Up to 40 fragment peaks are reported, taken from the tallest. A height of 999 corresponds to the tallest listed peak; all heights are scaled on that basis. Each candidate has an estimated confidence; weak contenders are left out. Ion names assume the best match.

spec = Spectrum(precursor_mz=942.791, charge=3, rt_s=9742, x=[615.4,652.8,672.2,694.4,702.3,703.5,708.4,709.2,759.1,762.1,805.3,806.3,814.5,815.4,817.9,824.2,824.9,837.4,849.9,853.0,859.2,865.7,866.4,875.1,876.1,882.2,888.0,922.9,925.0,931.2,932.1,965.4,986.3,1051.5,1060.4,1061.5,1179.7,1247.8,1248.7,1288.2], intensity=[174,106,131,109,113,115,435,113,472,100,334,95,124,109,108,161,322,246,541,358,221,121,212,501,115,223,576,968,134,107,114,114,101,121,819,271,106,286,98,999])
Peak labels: y6 at 708.4, y7 +E at 837.4, y8 +Q at 965.4, y10 +TL at 1179.7, b5 at 702.3, b12++ at 703.5, b14++ +EI at 824.9, b15++ +T at 875.1, b18++ +LQE at 1060.4, b12-H2O++ at 694.4, b13-H2O++ at 759.1, y6 13C at 709.2
Leading candidate: [TMT6plex]-QSGTVDDESVGTEITLQEPMNLSF
Probability correct: 90%
PTMs: a TMT 6/10/11-plex tag on the N-terminus | Elemental formula: C117[13C]4H193N28[15N]O46S | Calculated monoisotopic mass: 2825.3480 Da | Protein match: DNA sliding clamp PCNA (PAPYR_299, A0ABQ8UY56) | Location: 184-207 | Termini: one end was not made by the enzyme | Residues whose order the peaks leave open: Q1-V5, D6-T12, E13-I14, P19-F24

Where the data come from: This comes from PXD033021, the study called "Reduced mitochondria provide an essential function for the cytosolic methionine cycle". The biological material was derived from Paratrimastix pyriformis. Sample details: material: cells; tmt channels: differential centrifugation subcellular fractions (LOPIT). Digestion protease: trypsin. Acquisition: CID on Orbitrap Fusion. Fragment masses are of low resolution, good to about 0.5 m/z.